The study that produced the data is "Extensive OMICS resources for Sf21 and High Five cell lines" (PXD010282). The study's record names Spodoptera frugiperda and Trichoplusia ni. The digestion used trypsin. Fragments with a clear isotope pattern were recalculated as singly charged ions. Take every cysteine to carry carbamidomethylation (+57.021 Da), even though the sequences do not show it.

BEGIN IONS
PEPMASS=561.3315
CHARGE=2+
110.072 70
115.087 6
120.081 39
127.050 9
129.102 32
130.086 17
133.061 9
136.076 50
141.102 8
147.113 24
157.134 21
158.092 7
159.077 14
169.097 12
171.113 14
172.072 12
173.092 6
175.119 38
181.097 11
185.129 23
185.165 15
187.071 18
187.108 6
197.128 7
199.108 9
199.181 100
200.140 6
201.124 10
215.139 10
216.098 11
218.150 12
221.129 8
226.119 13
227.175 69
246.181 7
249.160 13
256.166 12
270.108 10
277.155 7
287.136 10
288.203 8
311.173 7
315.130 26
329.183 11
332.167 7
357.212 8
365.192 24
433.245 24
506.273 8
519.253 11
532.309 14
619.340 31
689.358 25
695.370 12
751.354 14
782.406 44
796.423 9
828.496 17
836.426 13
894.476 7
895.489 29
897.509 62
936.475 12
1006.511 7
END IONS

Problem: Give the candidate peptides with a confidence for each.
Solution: {"ILIYSVSQAK": "high"}

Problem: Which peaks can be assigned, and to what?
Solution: 129.10 (y1-18), 130.09 (y1-17), 136.08 (immonium Y), 147.11 (y1), 199.18 (a2), 200.14 (y2-18), 201.12 (y2-17), 218.15 (y2), 227.18 (b2), 287.14 (SQA internal), 329.18 (y3-17), 433.25 (y4), 532.31 (y5), 619.34 (y6), 782.41 (y7), 895.49 (y8)

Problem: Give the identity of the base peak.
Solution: m/z 199.181 is due to a2, that is, the first 2 residues (IL), charge 1+, minus CO.

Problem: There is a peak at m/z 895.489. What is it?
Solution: The signal at m/z 895.489 is annotated y8: the last 8 residues (IYSVSQAK), charge 1+.

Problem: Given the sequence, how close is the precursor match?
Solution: From the calculated m/z, 561.3319, an error of -0.7 ppm follows.